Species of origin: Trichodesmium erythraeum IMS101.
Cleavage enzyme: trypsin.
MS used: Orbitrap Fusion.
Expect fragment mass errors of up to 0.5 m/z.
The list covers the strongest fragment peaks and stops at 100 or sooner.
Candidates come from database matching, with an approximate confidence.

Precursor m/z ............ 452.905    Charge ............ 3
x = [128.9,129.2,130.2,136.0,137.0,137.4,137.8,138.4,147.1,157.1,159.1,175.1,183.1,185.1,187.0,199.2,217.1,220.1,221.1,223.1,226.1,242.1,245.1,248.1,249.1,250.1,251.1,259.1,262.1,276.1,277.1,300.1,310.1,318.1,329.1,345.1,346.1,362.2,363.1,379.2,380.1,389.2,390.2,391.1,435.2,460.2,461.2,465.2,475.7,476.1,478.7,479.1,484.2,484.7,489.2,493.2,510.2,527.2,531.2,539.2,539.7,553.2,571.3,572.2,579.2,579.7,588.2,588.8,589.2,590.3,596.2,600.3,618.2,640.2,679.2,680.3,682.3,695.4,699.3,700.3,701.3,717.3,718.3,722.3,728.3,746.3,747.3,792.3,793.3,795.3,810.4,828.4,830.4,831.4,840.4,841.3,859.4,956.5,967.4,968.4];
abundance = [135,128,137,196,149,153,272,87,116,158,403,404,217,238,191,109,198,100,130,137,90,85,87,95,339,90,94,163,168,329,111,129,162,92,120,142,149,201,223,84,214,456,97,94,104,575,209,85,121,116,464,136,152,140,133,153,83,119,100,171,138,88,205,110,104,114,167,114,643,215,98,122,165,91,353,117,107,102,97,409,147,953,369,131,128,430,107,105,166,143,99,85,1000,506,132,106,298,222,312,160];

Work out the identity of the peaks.
| m/z | ion |
|---|---|
| 157.1 | y1-H2O |
| 175.1 | y1 |
| 262.1 | b2 |
| 276.1 | y2 |
| 389.2 | y3 |
| 460.2 | y4 |
| 461.2 | y4+i |
| 484.2 | y8²⁺ |
| 527.2 | b4 |
| 589.2 | y5 |
| 590.3 | y5+i |
| 640.2 | b5 |
| 717.3 | y6 |
| 718.3 | y6+i |
| 830.4 | y7 |
| 831.4 | y7+i |
| 967.4 | y8 |

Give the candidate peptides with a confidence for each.
FNQHLQEALTR - near certain